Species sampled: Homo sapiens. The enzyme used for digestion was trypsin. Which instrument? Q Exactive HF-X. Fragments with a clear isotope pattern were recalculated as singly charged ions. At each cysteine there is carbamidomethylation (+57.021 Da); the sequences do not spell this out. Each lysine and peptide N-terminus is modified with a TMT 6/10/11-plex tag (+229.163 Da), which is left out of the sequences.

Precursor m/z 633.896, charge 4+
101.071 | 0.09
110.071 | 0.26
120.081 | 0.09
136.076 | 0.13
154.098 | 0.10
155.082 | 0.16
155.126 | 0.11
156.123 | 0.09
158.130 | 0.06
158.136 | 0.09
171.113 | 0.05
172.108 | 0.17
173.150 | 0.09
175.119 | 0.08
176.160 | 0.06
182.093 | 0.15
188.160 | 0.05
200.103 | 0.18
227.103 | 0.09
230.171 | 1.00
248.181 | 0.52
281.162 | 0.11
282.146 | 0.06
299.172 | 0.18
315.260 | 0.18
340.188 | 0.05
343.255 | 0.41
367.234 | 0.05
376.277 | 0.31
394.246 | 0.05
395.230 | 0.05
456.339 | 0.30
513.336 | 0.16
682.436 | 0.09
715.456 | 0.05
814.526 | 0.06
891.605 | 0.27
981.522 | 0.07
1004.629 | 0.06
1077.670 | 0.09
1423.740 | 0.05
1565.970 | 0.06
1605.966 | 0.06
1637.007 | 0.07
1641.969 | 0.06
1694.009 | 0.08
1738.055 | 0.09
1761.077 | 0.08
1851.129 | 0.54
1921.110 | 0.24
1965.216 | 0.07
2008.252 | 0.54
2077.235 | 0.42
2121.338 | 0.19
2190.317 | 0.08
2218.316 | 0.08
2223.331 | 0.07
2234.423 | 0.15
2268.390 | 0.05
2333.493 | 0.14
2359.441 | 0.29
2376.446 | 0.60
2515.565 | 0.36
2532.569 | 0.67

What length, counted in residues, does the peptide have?
15 amino acid residues.

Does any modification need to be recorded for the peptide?
Negative.

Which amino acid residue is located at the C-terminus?
Lysine, i.e. K.

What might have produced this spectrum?
IIPEITAMKADASKK (confidence 0.99)

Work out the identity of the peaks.
376.277 -> y1, 891.605 -> y4, 1077.670 -> y6, 1565.970 -> y8, 1637.007 -> y9, 1738.055 -> y10, 1851.129 -> y11, 2077.235 -> y13, 2190.317 -> y14, 343.255 -> b1, 456.339 -> b2, 682.436 -> b4, 1641.969 -> b11, 315.260 -> a1, 2532.569 -> parent, 340.188 -> internal IPE, 230.171 -> whole tag

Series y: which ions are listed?
y1, y4, y6, y8, y9, y10, y11, y13 and y14.

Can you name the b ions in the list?
b1, b2, b4 and b11.